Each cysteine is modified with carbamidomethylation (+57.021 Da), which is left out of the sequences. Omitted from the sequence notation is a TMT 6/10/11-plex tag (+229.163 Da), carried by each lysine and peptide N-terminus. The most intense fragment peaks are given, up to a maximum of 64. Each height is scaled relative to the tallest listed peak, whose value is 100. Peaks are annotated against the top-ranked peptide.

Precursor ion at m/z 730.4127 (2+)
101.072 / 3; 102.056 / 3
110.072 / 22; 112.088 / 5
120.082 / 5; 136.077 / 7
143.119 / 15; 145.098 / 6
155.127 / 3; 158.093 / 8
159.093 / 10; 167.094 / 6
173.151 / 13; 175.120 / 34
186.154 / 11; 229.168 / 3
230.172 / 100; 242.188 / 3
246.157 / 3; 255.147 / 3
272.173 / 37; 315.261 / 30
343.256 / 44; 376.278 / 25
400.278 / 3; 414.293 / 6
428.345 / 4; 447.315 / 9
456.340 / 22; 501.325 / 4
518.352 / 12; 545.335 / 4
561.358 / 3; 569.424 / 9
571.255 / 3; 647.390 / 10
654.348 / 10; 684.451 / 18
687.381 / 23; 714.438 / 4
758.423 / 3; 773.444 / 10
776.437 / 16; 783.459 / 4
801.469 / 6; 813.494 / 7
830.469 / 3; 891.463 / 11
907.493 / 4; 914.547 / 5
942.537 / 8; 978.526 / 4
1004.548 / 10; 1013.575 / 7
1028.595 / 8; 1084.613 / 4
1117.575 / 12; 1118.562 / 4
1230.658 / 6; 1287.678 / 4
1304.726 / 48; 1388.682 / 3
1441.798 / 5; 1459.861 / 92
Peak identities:
y1 +R 175.120
y2 +A 246.157
y10 1117.575
b1 +I 343.256
b2 +G 400.278
b3 +T 501.325
b5 +VN 714.438
b6 +S 801.469
b7 +I 914.547
b8 +N 1028.595
y1-NH3 158.093
b6-H2O 783.459
a1 315.261
imm R-NH3 112.088
imm W 159.093
cleaved tag 230.172
Best hit: IGTVNSINWAR
Estimated probability: 99%
Modifications: only the fixed ones; Elemental formula: C62[13C]4H107N18[15N]O18; Mass error: -2.6 ppm; Share of listed intensity explained: 34%; Backbone bonds with an ion: 9 of 10; Taxon: Cupriavidus necator; Neutral mass: 1458.811 Da; Order not shown by the fragments: V4-N5

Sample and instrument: Sample organism: Cupriavidus necator H16. Recorded for this sample: strain: H16; material: cells. Cleavage enzyme: trypsin. The mass spectrometer was Q Exactive. Fragments with a clear isotope pattern were recalculated as singly charged ions.